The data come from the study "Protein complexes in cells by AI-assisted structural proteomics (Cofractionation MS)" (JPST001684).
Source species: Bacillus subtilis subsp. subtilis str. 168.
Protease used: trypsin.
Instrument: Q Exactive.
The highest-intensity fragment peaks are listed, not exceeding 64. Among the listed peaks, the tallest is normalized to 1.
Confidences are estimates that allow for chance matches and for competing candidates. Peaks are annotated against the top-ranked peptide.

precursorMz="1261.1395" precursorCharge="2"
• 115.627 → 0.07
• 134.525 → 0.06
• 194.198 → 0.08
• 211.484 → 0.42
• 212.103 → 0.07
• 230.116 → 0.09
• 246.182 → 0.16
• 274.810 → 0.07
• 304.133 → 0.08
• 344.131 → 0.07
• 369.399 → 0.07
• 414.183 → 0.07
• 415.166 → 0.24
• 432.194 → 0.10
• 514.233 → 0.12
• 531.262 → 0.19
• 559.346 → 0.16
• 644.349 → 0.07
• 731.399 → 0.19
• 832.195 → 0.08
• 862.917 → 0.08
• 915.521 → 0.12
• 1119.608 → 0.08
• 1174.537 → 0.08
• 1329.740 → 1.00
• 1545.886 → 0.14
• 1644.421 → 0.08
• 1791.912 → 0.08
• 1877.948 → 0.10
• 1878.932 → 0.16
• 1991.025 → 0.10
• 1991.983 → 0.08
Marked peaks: b2-H2O = 212.10, b2 = 230.12, y2 = 246.18, int(TMA) = 304.13, b3-NH3 = 344.13, b4-H2O = 414.18, b4-NH3 = 415.17, b4 = 432.19, b5-NH3 = 514.23, b5 = 531.26, y5 = 559.35, b6 = 644.35, y7 = 731.40, y9 = 915.52, y11 = 1119.61, b11-H2O = 1174.54, y13 = 1329.74, y18 = 1877.95, y19 = 1991.03
Match: QTMAVISDMSQPLGFAIGN[+0.9840]ALEVK 90%
Mods: deamidation on N19 | Elemental formula: C110H181N27O36S2 | Error: +1.6 ppm | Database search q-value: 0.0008 | From protein: Pyrimidine-nucleoside phosphorylase (pdp, P39142) | Protein positions: 231-254 | Measured neutral mass: 2520.264 Da | Residues whose order the peaks leave open: Q1-T2, M3-A4, S7-Q11, P12-L13, G14-F15, A16-I17, G18-N19, A20-E22, V23-K24